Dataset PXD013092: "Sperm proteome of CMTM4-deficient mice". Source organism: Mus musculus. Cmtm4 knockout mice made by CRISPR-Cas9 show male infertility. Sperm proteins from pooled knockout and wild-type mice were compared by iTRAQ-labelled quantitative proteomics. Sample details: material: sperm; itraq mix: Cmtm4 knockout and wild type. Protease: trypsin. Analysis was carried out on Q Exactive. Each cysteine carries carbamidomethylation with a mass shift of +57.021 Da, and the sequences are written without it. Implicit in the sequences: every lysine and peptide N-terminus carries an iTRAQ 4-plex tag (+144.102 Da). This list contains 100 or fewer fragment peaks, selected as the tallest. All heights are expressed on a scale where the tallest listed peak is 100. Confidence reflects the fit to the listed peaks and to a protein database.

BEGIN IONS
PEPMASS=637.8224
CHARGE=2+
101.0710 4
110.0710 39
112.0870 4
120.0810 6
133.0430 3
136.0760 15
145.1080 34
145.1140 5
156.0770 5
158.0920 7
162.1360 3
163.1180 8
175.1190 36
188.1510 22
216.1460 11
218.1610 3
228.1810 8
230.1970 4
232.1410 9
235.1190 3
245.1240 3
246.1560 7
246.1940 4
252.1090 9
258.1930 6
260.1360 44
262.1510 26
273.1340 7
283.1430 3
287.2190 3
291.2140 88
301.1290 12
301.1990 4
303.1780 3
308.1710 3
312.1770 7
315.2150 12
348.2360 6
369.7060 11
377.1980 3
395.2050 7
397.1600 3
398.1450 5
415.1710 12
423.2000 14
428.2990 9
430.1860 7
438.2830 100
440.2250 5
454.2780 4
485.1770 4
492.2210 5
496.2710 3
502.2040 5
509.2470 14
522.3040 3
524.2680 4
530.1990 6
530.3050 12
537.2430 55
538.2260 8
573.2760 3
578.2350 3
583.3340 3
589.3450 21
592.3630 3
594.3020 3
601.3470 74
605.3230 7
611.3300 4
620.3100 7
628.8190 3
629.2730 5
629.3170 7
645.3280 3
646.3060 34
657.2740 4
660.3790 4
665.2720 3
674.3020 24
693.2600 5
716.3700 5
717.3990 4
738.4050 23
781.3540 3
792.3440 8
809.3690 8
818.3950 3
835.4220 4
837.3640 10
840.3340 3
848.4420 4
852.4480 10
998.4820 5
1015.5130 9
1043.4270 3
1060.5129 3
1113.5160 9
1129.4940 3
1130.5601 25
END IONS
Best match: DYNHYFK
Probability: 0.99
Modified residues: only the fixed ones; Calculated mass: 1273.6335 Da; Error: -2.6 ppm; Matched intensity: 61%; Bonds covered: 6 of 6; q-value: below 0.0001; Species: Mus musculus; Measured neutral mass: 1273.630 Da
Peak assignments: 291.2140 [y_1], 438.2830 [y_2], 601.3470 [y_3], 738.4050 [y_4], 369.7060 [y_4++], 852.4480 [y_5], 1015.5130 [y_6], 260.1360 [b_1], 423.2000 [b_2], 537.2430 [b_3], 674.3020 [b_4], 837.3640 [b_5], 583.3340 [y_3-H2O], 835.4220 [y_5-NH3], 998.4820 [y_6-NH3], 657.2740 [b_4-NH3], 232.1410 [a_1], 395.2050 [a_2], 509.2470 [a_3], 646.3060 [a_4], 809.3690 [a_5], 628.8190 [p-H2O++], 252.1090 [int NH], 273.1340 [int HY-CO], 301.1290 [int HY], 415.1710 [int YNH], 578.2350 [int YNHY], 110.0710 [imm(H)], 120.0810 [imm(F)], 136.0760 [imm(Y)], 145.1080 [cleaved tag]